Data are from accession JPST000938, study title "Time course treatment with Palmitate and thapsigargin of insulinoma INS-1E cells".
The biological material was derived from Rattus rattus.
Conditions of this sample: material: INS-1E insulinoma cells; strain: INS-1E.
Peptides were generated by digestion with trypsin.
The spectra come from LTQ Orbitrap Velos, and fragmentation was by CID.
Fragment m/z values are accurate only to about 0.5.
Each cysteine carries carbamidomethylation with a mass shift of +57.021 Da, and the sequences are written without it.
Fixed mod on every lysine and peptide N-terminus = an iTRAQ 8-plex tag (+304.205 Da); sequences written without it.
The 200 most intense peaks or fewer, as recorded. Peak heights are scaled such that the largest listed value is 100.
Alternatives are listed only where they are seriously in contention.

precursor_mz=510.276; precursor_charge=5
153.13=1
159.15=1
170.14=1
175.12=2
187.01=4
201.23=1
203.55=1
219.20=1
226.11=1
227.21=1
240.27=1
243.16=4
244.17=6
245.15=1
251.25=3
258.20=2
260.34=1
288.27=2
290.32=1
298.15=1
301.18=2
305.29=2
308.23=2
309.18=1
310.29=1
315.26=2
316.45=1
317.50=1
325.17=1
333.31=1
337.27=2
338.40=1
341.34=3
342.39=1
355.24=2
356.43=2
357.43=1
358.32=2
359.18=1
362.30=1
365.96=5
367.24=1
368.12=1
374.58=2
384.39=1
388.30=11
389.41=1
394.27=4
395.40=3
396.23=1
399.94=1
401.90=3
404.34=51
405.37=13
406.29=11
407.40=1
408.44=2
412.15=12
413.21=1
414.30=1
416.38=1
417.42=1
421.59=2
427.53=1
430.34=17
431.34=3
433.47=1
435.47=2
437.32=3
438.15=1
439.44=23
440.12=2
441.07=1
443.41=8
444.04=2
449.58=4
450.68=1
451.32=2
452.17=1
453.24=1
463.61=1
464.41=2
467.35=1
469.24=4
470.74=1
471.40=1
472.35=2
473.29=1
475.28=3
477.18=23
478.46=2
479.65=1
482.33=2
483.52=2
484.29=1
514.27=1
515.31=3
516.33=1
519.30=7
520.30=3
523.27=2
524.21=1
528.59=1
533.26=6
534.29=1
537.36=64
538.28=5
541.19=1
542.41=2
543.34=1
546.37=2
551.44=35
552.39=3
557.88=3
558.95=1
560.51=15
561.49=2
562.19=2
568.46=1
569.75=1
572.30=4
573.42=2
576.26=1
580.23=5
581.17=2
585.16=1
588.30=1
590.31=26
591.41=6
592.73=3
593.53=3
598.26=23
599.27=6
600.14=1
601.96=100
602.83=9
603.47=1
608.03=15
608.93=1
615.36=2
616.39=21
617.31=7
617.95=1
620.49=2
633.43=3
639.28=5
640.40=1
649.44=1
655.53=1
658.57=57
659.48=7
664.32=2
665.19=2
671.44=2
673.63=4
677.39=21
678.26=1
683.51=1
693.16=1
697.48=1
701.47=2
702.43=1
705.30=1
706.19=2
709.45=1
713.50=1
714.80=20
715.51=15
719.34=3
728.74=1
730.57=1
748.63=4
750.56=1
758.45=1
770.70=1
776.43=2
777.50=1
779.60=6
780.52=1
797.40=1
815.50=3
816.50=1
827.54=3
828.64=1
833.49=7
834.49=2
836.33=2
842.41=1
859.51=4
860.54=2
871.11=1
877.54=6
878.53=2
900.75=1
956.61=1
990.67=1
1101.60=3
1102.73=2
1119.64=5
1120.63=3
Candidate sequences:
1) TLNDELEIIEGM[+15.9949]KFDR - 99%
Monoisotopic mass: 2546.3512 Da | Explained intensity: 43% | Bond coverage: 9 of 15 | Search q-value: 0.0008 | Protein match: 60 kDa heat shock protein, mitochondrial (Hspd1, P63039) | Observed mass: 2546.344 Da | Stretches of unproven order: T1-L2, D4-E5, G11-K13, F14-R16
Peak annotations:
601.96: y7^2+
537.36: y6^2+
658.57: y8^2+
477.18: y9^3+
439.44: y8^3+ or b5^2+
616.39: b3-NH3
677.39: y14^3+
714.80: y9^2+ or y15^3+
608.03: b8-H2O^2+
560.51: b7^2+
519.30: b2
617.31: b3-NH3 isotope
779.60: y10^2+
877.54: b5
1119.64: b7
1101.60: b7-H2O
520.30: b2 isotope
633.43: b3
437.32: y3
1120.63: b7 isotope
1102.73: b7-H2O isotope
615.36: b3-H2O
878.53: b5 isotope